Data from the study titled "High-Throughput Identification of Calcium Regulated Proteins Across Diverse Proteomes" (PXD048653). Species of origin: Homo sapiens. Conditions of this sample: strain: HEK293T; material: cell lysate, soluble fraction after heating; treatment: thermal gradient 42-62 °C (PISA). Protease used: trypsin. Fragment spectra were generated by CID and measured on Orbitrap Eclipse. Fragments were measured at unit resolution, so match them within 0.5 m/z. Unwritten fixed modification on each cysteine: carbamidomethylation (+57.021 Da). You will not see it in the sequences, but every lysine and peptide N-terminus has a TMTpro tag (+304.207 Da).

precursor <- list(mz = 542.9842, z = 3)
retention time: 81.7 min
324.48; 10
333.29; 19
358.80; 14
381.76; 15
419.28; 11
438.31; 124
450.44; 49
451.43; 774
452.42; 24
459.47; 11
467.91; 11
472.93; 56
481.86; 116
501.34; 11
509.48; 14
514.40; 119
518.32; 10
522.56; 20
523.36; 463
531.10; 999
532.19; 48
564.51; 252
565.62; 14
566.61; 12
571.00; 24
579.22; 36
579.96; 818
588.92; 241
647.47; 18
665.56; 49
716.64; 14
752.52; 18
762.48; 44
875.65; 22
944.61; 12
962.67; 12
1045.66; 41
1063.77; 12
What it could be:
  NPMDLSTIK, 99%
Theoretical neutral mass: 1625.9308 Da; Bonds covered: 5 of 8; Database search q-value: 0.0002
Explained peaks: b5++ (438.31), y1 (451.43), y1 isotope (452.42), b6-H2O++ (472.93), b6++ or y6-H2O++ (481.86), b7-H2O++ (523.36), y2 (564.51), y2 isotope (565.62), b8-H2O++ (579.96), b8++ (588.92), y3 (665.56), b4 (762.48), b5 (875.65), b7-H2O (1045.66)